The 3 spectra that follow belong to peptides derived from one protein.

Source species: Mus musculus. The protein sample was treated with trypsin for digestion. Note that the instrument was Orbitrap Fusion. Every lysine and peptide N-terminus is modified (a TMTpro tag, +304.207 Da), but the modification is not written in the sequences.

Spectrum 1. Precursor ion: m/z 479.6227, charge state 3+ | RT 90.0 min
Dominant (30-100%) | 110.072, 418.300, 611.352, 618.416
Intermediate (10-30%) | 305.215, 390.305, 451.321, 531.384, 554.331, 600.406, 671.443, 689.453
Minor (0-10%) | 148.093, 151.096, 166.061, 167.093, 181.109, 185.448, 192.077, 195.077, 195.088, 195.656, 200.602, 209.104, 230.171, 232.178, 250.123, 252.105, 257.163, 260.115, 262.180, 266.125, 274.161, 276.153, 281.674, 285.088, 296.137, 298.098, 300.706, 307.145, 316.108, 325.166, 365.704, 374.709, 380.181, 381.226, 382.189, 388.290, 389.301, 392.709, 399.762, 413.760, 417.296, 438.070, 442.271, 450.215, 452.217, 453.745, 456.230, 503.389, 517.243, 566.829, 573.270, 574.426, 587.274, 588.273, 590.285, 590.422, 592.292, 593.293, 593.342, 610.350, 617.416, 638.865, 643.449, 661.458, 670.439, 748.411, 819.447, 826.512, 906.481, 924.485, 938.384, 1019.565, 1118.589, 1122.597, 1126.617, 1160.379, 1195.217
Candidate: IISAHGCK
Reliability: 99%
Annotated peaks:
- y1 +K, 451.321
- y2 +C, 554.331
- y3 +G, 611.352
- y4 +H, 748.411
- y4^2+, 374.709
- y5 +A, 819.447
- y6 +S, 906.481
- y6^2+, 453.745
- y7 +I, 1019.565
- b1 +I, 418.300
- b2 +I, 531.384
- b3 +S, 618.416
- b4 +A, 689.453
- b5 +H, 826.512
- b5^2+, 413.760
- b6^2+ +G, 442.271
- y3-H2O, 593.342
- b3-H2O, 600.406
- b4-H2O, 671.443
- a1, 390.305
- a2, 503.389
- a3, 590.422
- a4, 661.458
- HG-CO internal, 167.093
- AH-CO internal, 181.109
- HG internal, 195.088
- AH internal, 209.104
- AHG internal, 266.125
- SAH internal, 296.137
- HGC internal, 298.098
- Imm-H, 110.072
- whole tag, 305.215

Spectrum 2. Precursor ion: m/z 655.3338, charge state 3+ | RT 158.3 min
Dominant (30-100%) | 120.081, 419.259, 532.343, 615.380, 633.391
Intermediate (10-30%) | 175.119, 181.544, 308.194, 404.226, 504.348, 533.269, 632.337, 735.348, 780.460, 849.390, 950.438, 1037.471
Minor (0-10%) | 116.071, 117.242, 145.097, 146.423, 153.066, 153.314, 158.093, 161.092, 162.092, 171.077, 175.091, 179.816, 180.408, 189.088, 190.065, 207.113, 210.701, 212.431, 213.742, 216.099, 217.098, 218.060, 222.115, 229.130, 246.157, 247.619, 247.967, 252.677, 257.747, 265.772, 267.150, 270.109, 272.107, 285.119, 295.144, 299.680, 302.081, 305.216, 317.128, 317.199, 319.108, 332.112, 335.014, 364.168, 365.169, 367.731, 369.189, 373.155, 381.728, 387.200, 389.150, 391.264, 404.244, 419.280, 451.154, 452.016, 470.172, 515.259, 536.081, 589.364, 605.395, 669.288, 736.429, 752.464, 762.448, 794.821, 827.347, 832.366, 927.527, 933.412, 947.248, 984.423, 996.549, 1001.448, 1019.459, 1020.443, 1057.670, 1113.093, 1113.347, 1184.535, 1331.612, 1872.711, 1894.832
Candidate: NITFFSTNCVEGTAR
Reliability: 99%
Annotated peaks:
- y1 +R, 175.119
- y2 +A, 246.157
- y4 +GT, 404.226
- y5 +E, 533.269
- y6 +V, 632.337
- y7 +C, 735.348
- y8 +N, 849.390
- y9 +T, 950.438
- y10 +S, 1037.471
- y11 +F, 1184.535
- y12 +F, 1331.612
- b1 +N, 419.259
- b2 +I, 532.343
- b3 +T, 633.391
- b4 +F, 780.460
- b5 +F, 927.527
- y1-NH3, 158.093
- y2-NH3, 229.130
- y4-NH3, 387.200
- y5-H2O, 515.259
- y8-NH3, 832.366
- y9-NH3, 933.412
- y10-H2O, 1019.459
- y10-NH3, 1020.443
- b3-H2O, 615.380
- b4-H2O, 762.448
- b6-H2O, 996.549
- a1, 391.264
- a2, 504.348
- a3, 605.395
- a4, 752.464
- ST-CO internal, 161.092
- ST-H2O internal, 171.077
- ST internal, 189.088
- NC-CO internal, 190.065
- TN internal, 216.099
- NC internal, 218.060
- FF-CO internal, 267.150
- FF internal, 295.144
- NCV internal, 317.128
- TNC internal, 319.108
- CVEG internal, 389.150
- Imm-F, 120.081
- whole tag, 305.216

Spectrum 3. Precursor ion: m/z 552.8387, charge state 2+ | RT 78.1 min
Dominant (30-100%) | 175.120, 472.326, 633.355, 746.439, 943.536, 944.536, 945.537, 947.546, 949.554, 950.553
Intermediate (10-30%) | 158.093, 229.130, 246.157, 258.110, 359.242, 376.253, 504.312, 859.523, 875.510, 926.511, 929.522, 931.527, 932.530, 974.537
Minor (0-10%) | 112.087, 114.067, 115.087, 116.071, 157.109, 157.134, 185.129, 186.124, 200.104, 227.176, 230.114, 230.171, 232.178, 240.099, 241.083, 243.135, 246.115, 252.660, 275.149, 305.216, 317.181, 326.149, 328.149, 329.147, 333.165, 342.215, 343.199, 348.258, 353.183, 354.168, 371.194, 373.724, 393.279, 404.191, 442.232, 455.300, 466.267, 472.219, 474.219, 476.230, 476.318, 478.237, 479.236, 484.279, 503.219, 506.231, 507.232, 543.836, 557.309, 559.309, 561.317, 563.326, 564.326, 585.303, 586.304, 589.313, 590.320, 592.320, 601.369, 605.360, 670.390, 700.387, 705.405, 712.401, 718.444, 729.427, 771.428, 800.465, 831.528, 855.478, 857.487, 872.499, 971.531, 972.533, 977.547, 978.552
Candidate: AQEILAR
Reliability: 99%
Annotated peaks:
- y1 +R, 175.120
- y2 +A, 246.157
- y3 +L, 359.242
- y4 +I, 472.326
- y5 +E, 601.369
- y6 +Q, 729.427
- b1 +A, 376.253
- b2 +Q, 504.312
- b3 +E, 633.355
- b4 +I, 746.439
- b5 +L, 859.523
- y1-H2O, 157.109
- y1-NH3, 158.093
- y2-NH3, 229.130
- y3-NH3, 342.215
- y4-NH3, 455.300
- y6-NH3, 712.401
- a1, 348.258
- a2, 476.318
- a3, 605.360
- a4, 718.444
- a5, 831.528
- precursor-H2O^2+, 543.836
- QEI-H2O internal, 353.183
- QEI internal, 371.194
- QEIL internal, 484.279
- Imm-R-NH3, 112.087
- whole tag, 305.216

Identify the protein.
Sodium/potassium-transporting ATPase subunit alpha-3 (Atp1a3, Q6PIC6).

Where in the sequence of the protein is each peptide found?
AQEILAR (58-64), IISAHGCK (195-202), NITFFSTNCVEGTAR (231-245).

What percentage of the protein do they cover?
Out of 1013 residues, 30; that is 3%.